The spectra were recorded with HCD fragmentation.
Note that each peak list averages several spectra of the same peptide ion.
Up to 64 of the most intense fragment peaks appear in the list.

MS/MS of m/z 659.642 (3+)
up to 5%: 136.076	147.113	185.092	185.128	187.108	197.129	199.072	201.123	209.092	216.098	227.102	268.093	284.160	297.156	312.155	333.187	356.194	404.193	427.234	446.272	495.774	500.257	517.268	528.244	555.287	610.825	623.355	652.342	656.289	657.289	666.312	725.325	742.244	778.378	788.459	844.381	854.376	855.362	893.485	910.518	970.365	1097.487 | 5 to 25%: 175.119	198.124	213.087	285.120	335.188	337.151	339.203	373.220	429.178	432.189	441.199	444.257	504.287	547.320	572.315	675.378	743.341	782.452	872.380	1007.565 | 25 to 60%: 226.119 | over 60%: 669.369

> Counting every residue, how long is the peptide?
17 residues.

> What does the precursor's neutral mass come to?
The expression (m/z − 1.00728) × 3 evaluates to 1975.904 Da.

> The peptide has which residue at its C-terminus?
R = arginine.

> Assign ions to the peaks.
175.119 = y1+; 185.092 = PD-CO internal; 198.124 = PQ-CO internal; 199.072 = b2-NH3+; 209.092 = EP-H2O internal; 213.087 = PD internal; 216.098 = b2+; 226.119 = PQ internal; 227.102 = EP internal; 285.120 = b3-H3PO4+; 297.156 = PQA internal; 312.155 = PDV internal; 335.188 = y6++; 339.203 = PQL internal; 356.194 = y3-NH3+; 373.220 = y3+; 427.234 = y4-NH3+; 432.189 = b4-H3PO4+; 441.199 = PDVE internal; 444.257 = y4+; 495.774 = y9-NH3++; 504.287 = y9++; 555.287 = y5-NH3+; 572.315 = y5+; 652.342 = y6-NH3+; 666.312 = PDVEPQ internal; 669.369 = y6+; 742.244 = b6+; 743.341 = b7-H3PO4+; 782.452 = y7+; 872.380 = b8-H3PO4+; 893.485 = y8-NH3+; 910.518 = y8+; 970.365 = b8+; 1007.565 = y9+; 1097.487 = b10-H3PO4+

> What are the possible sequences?
SQS(+79.97)FPDVEPQLPQAPTR (prob. 0.98)

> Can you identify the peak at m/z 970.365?
The m/z 970.365 peak is b8+, meaning the first 8 residues (SQSFPDVE), charge 1+.